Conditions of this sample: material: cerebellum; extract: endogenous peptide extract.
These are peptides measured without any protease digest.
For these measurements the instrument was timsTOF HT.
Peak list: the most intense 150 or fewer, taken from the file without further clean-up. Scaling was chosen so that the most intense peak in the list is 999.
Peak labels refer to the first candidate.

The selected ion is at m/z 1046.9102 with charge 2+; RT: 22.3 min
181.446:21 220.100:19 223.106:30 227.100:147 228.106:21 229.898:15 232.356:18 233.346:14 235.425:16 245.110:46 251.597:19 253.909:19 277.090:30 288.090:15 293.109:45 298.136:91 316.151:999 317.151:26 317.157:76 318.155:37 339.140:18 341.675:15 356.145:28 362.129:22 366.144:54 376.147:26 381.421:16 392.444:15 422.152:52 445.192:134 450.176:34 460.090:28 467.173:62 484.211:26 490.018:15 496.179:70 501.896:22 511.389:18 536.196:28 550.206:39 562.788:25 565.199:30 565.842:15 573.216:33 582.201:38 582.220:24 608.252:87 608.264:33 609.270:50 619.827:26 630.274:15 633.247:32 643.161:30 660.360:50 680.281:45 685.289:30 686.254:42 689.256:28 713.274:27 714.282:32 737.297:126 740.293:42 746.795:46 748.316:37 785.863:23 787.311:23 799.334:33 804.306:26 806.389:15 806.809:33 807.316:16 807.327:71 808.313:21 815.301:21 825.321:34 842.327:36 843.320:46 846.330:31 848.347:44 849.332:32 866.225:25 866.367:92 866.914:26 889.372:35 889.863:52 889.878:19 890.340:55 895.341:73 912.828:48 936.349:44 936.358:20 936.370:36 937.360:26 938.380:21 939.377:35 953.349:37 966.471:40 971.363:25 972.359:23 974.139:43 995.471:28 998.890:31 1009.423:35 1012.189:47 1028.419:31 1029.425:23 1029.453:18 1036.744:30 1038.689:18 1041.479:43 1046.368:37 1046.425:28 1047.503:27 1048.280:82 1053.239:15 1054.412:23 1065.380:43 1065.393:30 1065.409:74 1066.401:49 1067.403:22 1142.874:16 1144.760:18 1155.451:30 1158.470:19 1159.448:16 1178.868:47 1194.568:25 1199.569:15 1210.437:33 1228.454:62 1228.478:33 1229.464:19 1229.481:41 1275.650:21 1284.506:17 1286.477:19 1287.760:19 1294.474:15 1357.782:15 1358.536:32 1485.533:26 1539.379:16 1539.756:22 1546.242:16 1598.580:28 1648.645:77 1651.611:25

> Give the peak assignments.
| m/z | ion |
|---|---|
| 316.151 | y3 |
| 445.192 | y4 |
| 608.252 | y5 |
| 737.297 | y6 |
| 1028.419 | y8 |
| 582.201 | b5 |
| 807.327 | b7 |
| 936.349 | b8 |
| 1065.393 | b9 |
| 1228.454 | b10 |
| 1485.533 | b12 |
| 1648.645 | b13 |
| 298.136 | y3-H2O |
| 848.347 | y7-NH3 |
| 362.129 | b3-H2O |
| 1210.437 | b10-H2O |
| 223.106 | a2 |
| 356.145 | internal EPE |
| 422.152 | internal EEY |
| 317.151 | y3 M+1 |
| 317.157 | y3 M+1 |
| 937.360 | b8 M+1 |
| 1029.425 | y8 M+1 |
| 1229.464 | b10 M+1 |

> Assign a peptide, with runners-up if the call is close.
1. SYEDSPQEEYQEYEPEA (confidence 0.99)

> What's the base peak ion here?
m/z 316.151, ion y3, the last 3 residues (PEA), charge 1+.

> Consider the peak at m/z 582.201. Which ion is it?
That peak, m/z 582.201, is b5: the first 5 residues (SYEDS), charge 1+.

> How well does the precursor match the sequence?
With a calculated m/z of 1046.9107, the error comes to -0.5 ppm.

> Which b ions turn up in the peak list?
b5, b7, b8, b9, b10, b12 and b13.